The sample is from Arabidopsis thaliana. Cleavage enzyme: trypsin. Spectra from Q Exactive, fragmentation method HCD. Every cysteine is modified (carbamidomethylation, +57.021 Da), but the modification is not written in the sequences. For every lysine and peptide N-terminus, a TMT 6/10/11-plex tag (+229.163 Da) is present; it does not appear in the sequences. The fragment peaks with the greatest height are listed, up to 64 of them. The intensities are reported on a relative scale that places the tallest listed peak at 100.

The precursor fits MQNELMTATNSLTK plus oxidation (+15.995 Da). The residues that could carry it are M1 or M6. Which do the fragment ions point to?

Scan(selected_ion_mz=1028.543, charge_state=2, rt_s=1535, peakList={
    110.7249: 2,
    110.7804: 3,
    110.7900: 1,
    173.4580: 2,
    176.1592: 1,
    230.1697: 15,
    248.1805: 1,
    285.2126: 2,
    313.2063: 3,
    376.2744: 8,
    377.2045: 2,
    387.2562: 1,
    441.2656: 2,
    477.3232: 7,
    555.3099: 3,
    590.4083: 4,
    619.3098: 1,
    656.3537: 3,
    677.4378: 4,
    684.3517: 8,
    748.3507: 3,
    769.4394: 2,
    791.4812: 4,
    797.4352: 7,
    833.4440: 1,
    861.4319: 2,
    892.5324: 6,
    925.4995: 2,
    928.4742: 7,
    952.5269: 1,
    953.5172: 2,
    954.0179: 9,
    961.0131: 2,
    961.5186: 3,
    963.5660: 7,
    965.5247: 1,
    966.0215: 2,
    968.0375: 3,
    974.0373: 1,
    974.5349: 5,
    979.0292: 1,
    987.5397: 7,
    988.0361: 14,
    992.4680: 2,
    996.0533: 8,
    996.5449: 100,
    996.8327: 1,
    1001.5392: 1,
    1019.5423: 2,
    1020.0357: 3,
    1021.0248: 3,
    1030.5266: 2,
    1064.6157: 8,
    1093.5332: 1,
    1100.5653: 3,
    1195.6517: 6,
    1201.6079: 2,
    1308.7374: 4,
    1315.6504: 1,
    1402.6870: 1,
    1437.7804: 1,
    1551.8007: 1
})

The modification is located at M1, i.e. M(+15.99)QNELMTATNSLTK. The ion evidence from b(4) at 748.3507, y(9) at 1195.6517 and y(10) at 1308.7374 matches a modified M1 and not a modification on M6.

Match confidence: very high, 99%
Annotation: precursor-CH4SO²⁺ at 996.5449; intact tag at 230.1697; y(1) at 376.2744; b(4)-CH4SO at 684.3517; y(8) at 1064.6157; y(2) at 477.3232; b(5)-CH4SO at 797.4352; y(7) at 963.5660; b(6)-CH4SO at 928.4742; y(9) at 1195.6517; y(6) at 892.5324; y(5) at 791.4812; y(4) at 677.4378; y(10) at 1308.7374; y(3) at 590.4083; precursor-NH3²⁺ at 1020.0357; b(8)-CH4SO at 1100.5653; b(3)-CH4SO at 555.3099; b(4) at 748.3507; b(1) at 377.2045; b(5) at 861.4319; b(2)-CH4SO at 441.2656; b(6) at 992.4680; precursor-H2O²⁺ at 1019.5423; b(9)-CH4SO at 1201.6079; y(11) at 1437.7804; b(11)-CH4SO at 1402.6870; b(3) at 619.3098; b(10)-CH4SO at 1315.6504; b(7) at 1093.5332